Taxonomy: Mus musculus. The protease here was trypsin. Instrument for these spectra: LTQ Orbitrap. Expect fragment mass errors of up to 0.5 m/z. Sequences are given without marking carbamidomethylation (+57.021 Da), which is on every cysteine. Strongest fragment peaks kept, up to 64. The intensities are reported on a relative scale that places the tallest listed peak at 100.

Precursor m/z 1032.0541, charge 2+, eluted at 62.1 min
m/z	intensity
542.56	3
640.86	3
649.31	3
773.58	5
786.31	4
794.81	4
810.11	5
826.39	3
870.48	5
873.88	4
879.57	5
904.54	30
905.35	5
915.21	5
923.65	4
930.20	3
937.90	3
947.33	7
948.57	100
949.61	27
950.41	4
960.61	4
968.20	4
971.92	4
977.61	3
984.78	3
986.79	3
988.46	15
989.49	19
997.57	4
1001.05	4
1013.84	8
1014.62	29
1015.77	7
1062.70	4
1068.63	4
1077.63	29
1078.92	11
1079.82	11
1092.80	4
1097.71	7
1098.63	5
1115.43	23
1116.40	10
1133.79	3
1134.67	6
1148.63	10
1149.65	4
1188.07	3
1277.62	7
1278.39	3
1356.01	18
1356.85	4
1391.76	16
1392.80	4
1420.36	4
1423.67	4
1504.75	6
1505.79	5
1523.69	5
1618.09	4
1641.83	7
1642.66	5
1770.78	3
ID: ASSSILINEAEPTTNIQIR(+6)
Certainty: 99%
Mods: a heavy SILAC label on R19
Chemical formula: C81[13C]6H149N25O32
Bond coverage: 8 of 18
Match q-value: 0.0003
Source protein: NSFL1 cofactor p47 (Nsfl1c, Q9CZ44)
Neutral mass: 2062.094 Da
Stretches of unproven order: A1-L6, P12-T14, N15-I16, Q17-R19
Annotated peaks:
649.31	y5
786.31	b8
948.57	y8
949.61	y8 isotope
1077.63	y9
1115.43	b11
1116.40	b11 isotope
1148.63	y10
1149.65	y10 isotope
1277.62	y11
1391.76	y12
1392.80	y12 isotope
1504.75	y13
1505.79	y13 isotope
1641.83	b16
1642.66	b16 isotope